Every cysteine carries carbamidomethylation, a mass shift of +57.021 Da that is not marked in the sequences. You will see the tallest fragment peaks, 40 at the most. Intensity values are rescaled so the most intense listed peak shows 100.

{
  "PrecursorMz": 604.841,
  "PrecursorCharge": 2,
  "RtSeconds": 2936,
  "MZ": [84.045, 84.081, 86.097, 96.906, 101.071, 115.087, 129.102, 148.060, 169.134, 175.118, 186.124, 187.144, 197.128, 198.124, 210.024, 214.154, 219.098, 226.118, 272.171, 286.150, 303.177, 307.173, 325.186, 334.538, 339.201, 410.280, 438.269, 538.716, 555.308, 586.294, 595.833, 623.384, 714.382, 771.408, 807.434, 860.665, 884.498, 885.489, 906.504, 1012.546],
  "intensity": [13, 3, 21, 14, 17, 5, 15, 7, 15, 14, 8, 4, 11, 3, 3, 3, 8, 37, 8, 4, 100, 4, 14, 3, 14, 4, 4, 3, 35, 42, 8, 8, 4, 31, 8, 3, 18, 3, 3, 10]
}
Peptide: VPQLGKPADQR (firm, 99%)
Mods: none; Molecular formula: C52H89N17O16; Calculated mass: 1207.6673 Da; Backbone bonds with an ion: 8 of 10; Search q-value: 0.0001; Measured neutral mass: 1207.667 Da; Order not fixed by the main ion series: P7-D9
Identified fragments:
- y(2), 303.177
- y(5), 586.294
- int PQ, 226.118
- y(10)++, 555.308
- y(7), 771.408
- immonium L/I, 86.097
- y(8), 884.498
- immonium Q, 101.071
- a(2), 169.134
- b(3), 325.186
- y(1), 175.118
- int PQL, 339.201
- immonium Q-NH3, 84.045
- b(2), 197.128
- y(9), 1012.546
- int GK, 186.124
- precursor-H2O++, 595.833
- b(6), 623.384
- y(2)-NH3, 286.150
- b(3)-H2O, 307.173
- y(6), 714.382
- b(4), 438.269
- int PQ-CO, 198.124
- immonium K-NH3, 84.081
- b(9), 906.504

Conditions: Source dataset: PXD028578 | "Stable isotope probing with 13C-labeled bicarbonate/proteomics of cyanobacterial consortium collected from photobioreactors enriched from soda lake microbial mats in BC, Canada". Protease: trypsin. These are HCD spectra acquired on Q Exactive.